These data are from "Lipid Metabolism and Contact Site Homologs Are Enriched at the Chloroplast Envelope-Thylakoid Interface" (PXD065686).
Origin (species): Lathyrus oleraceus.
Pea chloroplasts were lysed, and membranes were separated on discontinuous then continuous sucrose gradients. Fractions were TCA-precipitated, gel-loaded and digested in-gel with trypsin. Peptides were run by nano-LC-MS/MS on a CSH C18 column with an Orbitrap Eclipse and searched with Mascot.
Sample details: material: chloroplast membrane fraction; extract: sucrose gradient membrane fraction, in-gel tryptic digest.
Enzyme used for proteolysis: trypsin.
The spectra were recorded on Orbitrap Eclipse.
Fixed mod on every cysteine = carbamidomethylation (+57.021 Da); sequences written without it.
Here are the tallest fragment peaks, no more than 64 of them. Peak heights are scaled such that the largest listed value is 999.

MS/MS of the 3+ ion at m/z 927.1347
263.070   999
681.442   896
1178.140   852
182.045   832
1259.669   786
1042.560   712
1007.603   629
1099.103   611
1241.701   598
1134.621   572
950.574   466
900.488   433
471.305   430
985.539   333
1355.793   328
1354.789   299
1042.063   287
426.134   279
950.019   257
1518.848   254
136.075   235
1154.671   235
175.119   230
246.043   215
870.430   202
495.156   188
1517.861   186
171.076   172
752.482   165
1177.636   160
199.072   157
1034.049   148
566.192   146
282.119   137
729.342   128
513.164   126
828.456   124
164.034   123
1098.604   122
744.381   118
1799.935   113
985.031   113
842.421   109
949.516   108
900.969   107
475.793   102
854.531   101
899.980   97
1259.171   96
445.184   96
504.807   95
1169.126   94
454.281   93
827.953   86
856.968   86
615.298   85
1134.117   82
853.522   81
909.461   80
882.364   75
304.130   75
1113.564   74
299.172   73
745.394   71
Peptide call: DM[+15.9949]YSALNAVSGHYISFGPTAPIPAKR 99%
PTMs: oxidation on M2; Elemental formula: C125H191N33O37S; Theoretical neutral mass: 2778.3799 Da; Error: +0.8 ppm; Intensity explained: 53%; Backbone bonds with an ion: 20 of 25; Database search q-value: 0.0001
Peaks accounted for: y1 (175.119), y4 (471.305), y6 (681.442), y7 (752.482), y8 (853.522), y9 (950.574), y9(2+) (475.793), y10 (1007.603), y11 (1154.671), y12 (1241.701), y13 (1354.789), y14 (1517.861), y15(2+) (827.953), y17(2+) (899.980), y18(2+) (949.516), y19(2+) (985.031), y20(2+) (1042.063), y21(2+) (1098.604), y22(2+) (1134.117), y23(2+) (1177.636), y24(2+) (1259.171), b2 (263.070), b3 (426.134), b4 (513.164), b8 (882.364), y4-NH3 (454.281), y23-NH3(2+) (1169.126), b2-CH4SO (199.072), b4-H2O (495.156), b5-H2O (566.192), SGH internal (282.119), ALN internal (299.172), SGHY internal (445.184), imm Y (136.075), y15(2+) iso1 (828.456), y13 iso1 (1355.793)